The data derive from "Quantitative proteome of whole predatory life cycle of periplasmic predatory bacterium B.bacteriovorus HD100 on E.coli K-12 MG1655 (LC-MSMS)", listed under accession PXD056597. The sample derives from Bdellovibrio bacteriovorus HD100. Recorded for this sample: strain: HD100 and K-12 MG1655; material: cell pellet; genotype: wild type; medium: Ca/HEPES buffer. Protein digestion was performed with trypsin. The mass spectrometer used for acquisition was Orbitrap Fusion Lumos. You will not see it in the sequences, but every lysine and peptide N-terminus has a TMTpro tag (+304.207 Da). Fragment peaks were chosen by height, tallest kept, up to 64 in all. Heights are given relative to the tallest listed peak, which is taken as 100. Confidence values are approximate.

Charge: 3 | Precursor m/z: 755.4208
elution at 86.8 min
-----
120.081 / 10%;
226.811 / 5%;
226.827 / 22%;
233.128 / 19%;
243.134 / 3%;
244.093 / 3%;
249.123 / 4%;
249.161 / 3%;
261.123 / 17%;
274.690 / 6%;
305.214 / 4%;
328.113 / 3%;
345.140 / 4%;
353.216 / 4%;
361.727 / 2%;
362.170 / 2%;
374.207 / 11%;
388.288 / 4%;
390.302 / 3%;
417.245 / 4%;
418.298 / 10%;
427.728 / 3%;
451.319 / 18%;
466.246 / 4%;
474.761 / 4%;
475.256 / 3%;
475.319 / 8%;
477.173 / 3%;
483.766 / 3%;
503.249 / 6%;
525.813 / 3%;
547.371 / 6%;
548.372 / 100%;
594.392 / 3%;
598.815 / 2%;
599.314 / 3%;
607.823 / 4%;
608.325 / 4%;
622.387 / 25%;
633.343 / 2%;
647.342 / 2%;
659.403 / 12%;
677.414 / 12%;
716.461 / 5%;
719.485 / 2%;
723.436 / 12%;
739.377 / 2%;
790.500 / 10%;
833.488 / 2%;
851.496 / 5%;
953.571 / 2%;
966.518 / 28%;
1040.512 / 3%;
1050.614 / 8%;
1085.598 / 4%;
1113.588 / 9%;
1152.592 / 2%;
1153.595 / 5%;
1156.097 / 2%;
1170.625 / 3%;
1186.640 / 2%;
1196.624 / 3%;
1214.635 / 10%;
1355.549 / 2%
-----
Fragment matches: {"y1 +K": 451.319, "y2 +P": 548.372, "y2²⁺": 274.690, "y3 +E": 677.414, "y4 +L": 790.500, "y6 +PY": 1050.614, "y6²⁺": 525.813, "b1 +L": 418.298, "b2 +G": 475.319, "b3 +F": 622.387, "b4 +T": 723.436, "b5 +Q": 851.496, "b6 +D": 966.518, "b7 +F": 1113.588, "b8 +T": 1214.635, "y3-H2O": 659.403, "b5-H2O": 833.488, "b8-H2O": 1196.624, "a1": 390.302, "a3": 594.392, "a7": 1085.598, "a8": 1186.640, "internal PY-CO": 233.128, "internal LE": 243.134, "internal QD": 244.093, "internal FT": 249.123, "internal PY": 261.123, "internal TQD": 345.140, "internal TPY": 362.170, "internal PYL": 374.207, "internal TPYL": 475.256, "internal PYLE": 503.249, "imm(F)": 120.081, "whole tag": 305.214}
Potential peptides:
- LGFTQDFTPYLEPK (prob. 0.99)
Mods: only the fixed ones; Formula: C95[13C]14H164N18[15N]4O29; Intensity explained: 77%; Bond coverage: 12 of 13; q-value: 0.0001; Source protein: Uncharacterized protein (Bd3023, Q6MIX2); Residues: 85-98; Protein's organism: Bdellovibrio bacteriovorus; Neutral mass: 2263.241 Da; Stretches of unproven order: P9-Y10